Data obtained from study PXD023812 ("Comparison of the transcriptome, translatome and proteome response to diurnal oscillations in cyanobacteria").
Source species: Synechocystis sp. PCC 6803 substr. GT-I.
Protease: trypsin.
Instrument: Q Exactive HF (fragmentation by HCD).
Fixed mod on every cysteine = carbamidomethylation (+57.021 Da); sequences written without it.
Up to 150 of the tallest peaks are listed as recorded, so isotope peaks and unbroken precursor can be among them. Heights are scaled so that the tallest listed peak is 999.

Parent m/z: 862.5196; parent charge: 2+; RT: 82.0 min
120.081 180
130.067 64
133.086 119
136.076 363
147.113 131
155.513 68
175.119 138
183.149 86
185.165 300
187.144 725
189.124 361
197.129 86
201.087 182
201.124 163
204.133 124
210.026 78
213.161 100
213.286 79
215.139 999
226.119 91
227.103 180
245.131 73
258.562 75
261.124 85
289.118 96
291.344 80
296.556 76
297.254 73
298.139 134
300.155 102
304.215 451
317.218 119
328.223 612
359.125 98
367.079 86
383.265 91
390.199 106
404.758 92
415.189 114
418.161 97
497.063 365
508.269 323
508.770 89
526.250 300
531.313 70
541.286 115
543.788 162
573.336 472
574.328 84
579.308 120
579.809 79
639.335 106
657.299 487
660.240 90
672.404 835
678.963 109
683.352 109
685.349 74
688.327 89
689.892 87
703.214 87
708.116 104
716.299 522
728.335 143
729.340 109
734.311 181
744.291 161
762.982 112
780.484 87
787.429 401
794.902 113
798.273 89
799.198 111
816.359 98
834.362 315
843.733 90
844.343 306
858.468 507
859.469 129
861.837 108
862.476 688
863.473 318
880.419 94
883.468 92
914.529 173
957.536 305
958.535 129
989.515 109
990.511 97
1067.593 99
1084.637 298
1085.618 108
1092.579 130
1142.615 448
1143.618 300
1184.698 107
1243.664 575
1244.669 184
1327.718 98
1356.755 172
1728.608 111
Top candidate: VLSQLVAVIVQALDQK (prob. 0.90)
Mods: none
Molecular formula: C78H138N20O23
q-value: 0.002
Stretches of unproven order: V1-L2, S3-V6, A7-V8, I9-L13, D14-Q15
What each peak is:
y1+	147.113
a2+	185.165
b2+	213.161
y3+	390.199
y6-NH3+	685.349
y8+	914.529
y10+	1084.637
Further peaks fit a co-eluting peptide: TLLMSPAMVAAAAITGQVADVREVLG [z=3] - y2+ 189.124, b2+ 215.139, b3+ 328.223, y5+ 573.336, y6+ 672.404, y7+ 787.429, y8+ 858.468, y9+ 957.536, y11+ 1142.615, y12+ 1243.664, y13+ 1356.755